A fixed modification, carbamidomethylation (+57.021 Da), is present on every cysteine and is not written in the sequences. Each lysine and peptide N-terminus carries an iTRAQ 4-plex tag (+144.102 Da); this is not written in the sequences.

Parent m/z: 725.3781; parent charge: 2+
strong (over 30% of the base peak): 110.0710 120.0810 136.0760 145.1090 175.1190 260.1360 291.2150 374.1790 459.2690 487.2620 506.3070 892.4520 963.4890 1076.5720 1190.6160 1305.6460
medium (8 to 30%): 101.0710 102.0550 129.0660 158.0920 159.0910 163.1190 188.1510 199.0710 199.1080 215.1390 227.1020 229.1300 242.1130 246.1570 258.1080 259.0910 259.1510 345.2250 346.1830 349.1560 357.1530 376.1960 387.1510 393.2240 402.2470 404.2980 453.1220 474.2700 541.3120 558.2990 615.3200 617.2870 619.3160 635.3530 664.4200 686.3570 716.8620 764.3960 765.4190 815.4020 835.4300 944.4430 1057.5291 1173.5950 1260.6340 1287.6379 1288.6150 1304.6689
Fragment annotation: y1 (175.1190), y9 (963.4890), y11 (1190.6160), y8 (892.4520), b1 (260.1360), a3 (459.2690), b3 (487.2620), b2 (374.1790), whole tag (145.1090), y10 (1076.5720), imm(F) (120.0810), y4 (506.3070), b4 (558.2990), b8 (944.4430), y1-NH3 (158.0920), y5 (635.3530), b2-NH3 (357.1530), b6 (686.3570), b5 (615.3200), b7 (815.4020), y7 (835.4300), y2 (246.1570), y11-NH3 (1173.5950), int GAEE (387.1510), y6 (764.3960), y3-NH3 (376.1960), y3 (393.2240), p-NH3^2 (716.8620), a2 (346.1830), y2-NH3 (229.1300), int EE (259.0910), b9 (1057.5291), int AG-CO (101.0710), int GAE (258.1080), imm(E) (102.0550), int AG (129.0660)
Peptide call: N(deam)NLAGAEELFAR
Estimated probability: 99%
Modified residues: deamidation on N1
Chemical formula: C60[13C]3H100N17[15N]O21
Calculated monoisotopic mass: 1448.7381 Da
Precursor mass error: +2.4 ppm
Backbone bonds with an ion: 11 of 11

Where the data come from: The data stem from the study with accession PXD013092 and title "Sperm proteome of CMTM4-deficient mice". Organism(s): Mus musculus. Conditions of this sample: material: sperm; itraq mix: Cmtm4 knockout and wild type. The protease used was trypsin. Spectra from Q Exactive.